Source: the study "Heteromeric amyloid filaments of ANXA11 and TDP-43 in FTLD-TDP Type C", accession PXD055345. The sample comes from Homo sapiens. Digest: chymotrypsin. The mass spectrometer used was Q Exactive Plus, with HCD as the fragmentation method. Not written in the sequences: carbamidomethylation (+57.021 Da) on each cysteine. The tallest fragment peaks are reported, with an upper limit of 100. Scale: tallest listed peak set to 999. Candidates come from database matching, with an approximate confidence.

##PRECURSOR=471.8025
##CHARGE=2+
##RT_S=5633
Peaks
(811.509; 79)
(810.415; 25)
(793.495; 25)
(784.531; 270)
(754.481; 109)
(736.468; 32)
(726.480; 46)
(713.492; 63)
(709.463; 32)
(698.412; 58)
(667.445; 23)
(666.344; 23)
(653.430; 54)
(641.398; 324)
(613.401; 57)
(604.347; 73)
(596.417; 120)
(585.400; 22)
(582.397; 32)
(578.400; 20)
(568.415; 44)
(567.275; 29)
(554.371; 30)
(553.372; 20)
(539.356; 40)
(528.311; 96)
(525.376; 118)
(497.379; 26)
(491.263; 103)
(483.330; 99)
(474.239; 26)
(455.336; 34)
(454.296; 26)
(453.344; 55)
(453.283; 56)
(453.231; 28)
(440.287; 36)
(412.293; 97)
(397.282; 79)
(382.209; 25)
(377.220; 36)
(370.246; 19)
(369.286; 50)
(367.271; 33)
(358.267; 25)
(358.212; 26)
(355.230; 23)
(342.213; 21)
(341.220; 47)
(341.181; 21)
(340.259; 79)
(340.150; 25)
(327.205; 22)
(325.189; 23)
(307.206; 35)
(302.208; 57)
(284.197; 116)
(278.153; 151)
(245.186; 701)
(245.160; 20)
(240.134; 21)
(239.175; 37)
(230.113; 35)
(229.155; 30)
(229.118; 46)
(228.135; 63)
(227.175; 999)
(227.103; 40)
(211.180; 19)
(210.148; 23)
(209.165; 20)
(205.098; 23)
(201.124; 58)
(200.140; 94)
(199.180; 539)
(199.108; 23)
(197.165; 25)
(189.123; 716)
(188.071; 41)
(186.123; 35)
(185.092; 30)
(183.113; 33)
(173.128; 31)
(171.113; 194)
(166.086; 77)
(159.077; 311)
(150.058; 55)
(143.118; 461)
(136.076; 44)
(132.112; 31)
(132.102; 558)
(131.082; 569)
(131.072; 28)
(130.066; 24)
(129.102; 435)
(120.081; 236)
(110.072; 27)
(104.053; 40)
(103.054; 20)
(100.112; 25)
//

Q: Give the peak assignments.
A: 132.102 y1; 189.123 y2; 302.208 y3; 585.400 y6; 713.492 y7; 784.531 y8; 159.077 b2; 230.113 b3; 358.212 b4; 528.311 b6; 641.398 b7; 754.481 b8; 811.509 b9; 171.113 y2-H2O; 284.197 y3-H2O; 397.282 y4-H2O; 341.181 b4-NH3; 453.283 b5-H2O; 736.468 b8-H2O; 793.495 b9-H2O; 131.082 a2; 613.401 a7; 341.220 internal GLLG; 370.246 internal AKLG; 412.293 internal KLGL

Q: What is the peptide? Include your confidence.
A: SAAKLGLLGL
Confidence: 99%